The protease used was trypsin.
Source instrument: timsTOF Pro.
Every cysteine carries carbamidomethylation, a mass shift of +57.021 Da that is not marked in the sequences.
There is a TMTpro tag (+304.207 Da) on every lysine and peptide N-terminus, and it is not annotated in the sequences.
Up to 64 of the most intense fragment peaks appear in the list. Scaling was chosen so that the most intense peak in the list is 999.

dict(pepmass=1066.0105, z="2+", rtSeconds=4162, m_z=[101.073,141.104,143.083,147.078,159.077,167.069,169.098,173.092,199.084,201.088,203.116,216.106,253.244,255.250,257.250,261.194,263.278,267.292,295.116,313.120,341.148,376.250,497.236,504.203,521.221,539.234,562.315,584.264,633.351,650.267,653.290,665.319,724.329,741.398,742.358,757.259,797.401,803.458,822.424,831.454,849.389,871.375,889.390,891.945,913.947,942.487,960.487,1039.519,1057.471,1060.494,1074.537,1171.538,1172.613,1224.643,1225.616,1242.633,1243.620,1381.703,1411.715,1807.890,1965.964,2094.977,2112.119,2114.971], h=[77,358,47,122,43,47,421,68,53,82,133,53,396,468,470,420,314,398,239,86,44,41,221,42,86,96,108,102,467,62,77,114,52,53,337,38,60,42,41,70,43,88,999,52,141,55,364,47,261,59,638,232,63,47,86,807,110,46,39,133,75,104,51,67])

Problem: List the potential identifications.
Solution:
* AGEAPTENPAPAAEQSSAE, 99%

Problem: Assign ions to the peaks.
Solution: {"y(9)": 889.39, "b(10)": 1242.63, "b(8)": 1074.54, "b(4)": 633.35, "internal AP": 169.10, "b(7)": 960.49, "internal AP-CO": 141.10, "y(11)": 1057.47, "y(12)": 1171.54, "internal PAAEQ": 497.24, "b(16)-H2O": 1807.89, "b(3)": 562.32, "internal PAAEQS": 584.26, "y(9)-H2O": 871.38, "b(10)-NH3": 1225.62, "y(5)": 521.22, "y(2)-H2O": 201.09, "b(18)-H2O": 1965.96, "b(6)": 831.45, "y(6)": 650.27, "b(7)-H2O": 942.49, "internal AA": 143.08, "internal ENP": 341.15, "internal SA": 159.08, "y(5)-NH3": 504.20, "a(6)": 803.46, "b(1)": 376.25}

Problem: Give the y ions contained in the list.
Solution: y5, y6, y9, y11 and y12.

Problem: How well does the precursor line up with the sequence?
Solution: From the calculated m/z, 1066.0092, an error of +1.3 ppm follows.

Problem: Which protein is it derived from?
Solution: Y box protein 3 (A0A8C2M9T2), residues 343 to 361; the same sequence is also encoded elsewhere (other genes: 3).

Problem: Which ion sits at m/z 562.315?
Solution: m/z 562.315: b(3), the first 3 residues (AGE), charge 1+.